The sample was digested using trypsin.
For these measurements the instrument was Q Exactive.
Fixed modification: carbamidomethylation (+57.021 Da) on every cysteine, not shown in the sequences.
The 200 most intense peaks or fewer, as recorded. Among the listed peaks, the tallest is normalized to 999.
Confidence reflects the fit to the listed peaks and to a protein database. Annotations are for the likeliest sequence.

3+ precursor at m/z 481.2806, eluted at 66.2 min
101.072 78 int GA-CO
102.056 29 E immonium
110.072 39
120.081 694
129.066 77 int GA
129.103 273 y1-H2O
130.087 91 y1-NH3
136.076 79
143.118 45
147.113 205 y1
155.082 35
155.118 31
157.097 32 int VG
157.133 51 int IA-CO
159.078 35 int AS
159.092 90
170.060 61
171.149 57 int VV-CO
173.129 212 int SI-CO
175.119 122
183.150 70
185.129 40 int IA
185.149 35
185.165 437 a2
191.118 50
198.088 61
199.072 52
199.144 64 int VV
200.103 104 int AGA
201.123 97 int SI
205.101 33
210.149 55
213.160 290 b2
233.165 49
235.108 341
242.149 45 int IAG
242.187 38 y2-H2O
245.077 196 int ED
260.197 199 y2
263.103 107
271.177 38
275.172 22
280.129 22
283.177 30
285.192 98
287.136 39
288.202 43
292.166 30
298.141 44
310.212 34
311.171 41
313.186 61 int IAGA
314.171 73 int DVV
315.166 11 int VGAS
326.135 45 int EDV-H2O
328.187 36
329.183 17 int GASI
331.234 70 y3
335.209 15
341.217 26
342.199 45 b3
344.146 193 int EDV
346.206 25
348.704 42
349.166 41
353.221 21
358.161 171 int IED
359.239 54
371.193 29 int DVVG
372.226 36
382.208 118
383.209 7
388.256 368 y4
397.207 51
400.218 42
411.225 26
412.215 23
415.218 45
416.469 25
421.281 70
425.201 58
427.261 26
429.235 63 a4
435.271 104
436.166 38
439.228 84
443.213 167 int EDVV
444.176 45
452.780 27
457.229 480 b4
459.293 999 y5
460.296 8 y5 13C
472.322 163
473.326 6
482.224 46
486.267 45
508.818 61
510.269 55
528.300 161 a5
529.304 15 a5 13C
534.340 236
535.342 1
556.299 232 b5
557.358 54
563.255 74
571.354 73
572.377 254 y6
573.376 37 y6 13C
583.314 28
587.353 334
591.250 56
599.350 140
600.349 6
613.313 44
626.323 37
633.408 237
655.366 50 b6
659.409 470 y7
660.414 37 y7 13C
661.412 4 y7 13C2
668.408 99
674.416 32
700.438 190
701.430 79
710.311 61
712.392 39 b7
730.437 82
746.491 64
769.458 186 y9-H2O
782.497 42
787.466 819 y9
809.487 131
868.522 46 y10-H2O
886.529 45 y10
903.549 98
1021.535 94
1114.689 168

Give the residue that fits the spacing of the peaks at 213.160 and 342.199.
The match is glutamate (E): gap 129.039, residue mass 129.043.

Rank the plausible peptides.
VIEDVVGASIAGALK
Confidence: 0.99

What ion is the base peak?
m/z 459.293 represents y5, namely the last 5 residues (AGALK), charge 1+.

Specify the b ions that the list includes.
b2, b3, b4, b5, b6 and b7.

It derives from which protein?
Glycerol-3-phosphate dehydrogenase [NAD(+)] 2 (GPD2, Q59W33), residues 208 to 222.